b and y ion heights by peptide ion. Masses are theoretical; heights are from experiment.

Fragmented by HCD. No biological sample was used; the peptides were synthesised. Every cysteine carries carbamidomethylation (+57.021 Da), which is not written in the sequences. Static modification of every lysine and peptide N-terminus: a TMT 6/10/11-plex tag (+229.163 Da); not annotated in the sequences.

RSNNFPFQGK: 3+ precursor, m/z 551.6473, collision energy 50
188.642,"0.02" <y_1^2+> / 193.639,"0.19" <b_1^2+> / 217.152,"0.02" <y_2^2+> / 237.155,"0.09" <b_2^2+> / 294.177,"0.32" <b_3^2+> / 351.198,"0.69" <b_4^2+> /
376.276,"0.44" <y_1> / 386.271,"0.20" <b_1> / 424.732,"0.12" <b_5^2+> / 433.297,"1.00" <y_2> / 473.259,"0.04" <b_6^2+> / 473.303,"0.10" <b_2> /
561.356,"0.40" <y_3> / 587.346,"0.27" <b_3> / 639.333,"0.19" <b_9^2+> / 701.389,"0.72" <b_4> / 708.424,"0.23" <y_4> / 805.477,"0.13" <y_5> /
848.458,"0.08" <b_5> / 945.510,"0.03" <b_6>

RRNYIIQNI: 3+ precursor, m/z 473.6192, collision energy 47
132.102,"0.19" <y_1> / 246.145,"0.03" <y_2> / 271.690,"0.13" <b_2^2+> / 328.711,"0.52" <b_3^2+> / 386.271,"0.08" <b_1> / 410.243,"1.00" <b_4^2+> /
466.785,"0.56" <b_5^2+> / 523.327,"0.29" <b_6^2+> / 542.372,"0.03" <b_2> / 587.356,"0.08" <b_7^2+> / 600.372,"0.03" <y_5> / 656.415,"0.03" <b_3> /
819.479,"0.08" <b_4> / 932.563,"0.04" <b_5> / 1045.647,"0.03" <b_6>

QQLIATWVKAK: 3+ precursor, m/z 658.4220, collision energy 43
358.229,"0.73" <b_1> / 376.276,"0.53" <y_1> / 402.789,"0.13" <y_3^2+> / 447.313,"0.56" <y_2> / 452.323,"0.12" <y_4^2+> / 486.287,"1.00" <b_2> /
545.363,"0.16" <y_5^2+> / 595.887,"0.11" <y_6^2+> / 599.371,"0.78" <b_3> / 631.405,"0.16" <y_7^2+> / 687.947,"0.08" <y_8^2+> / 712.456,"0.49" <b_4> /
744.489,"0.10" <y_9^2+> / 763.977,"0.10" <b_9^2+> / 783.493,"0.35" <b_5> / 799.495,"0.04" <b_10^2+> / 804.571,"0.31" <y_3> / 808.519,"0.10" <y_10^2+> /
884.540,"0.26" <b_6> / 903.639,"0.18" <y_4> / 1070.620,"0.05" <b_7> / 1089.719,"0.08" <y_5> / 1169.688,"0.07" <b_8> / 1190.766,"0.08" <y_6> /
1261.803,"0.10" <y_7> / 1374.887,"0.02" <y_8> / 1487.971,"0.02" <y_9>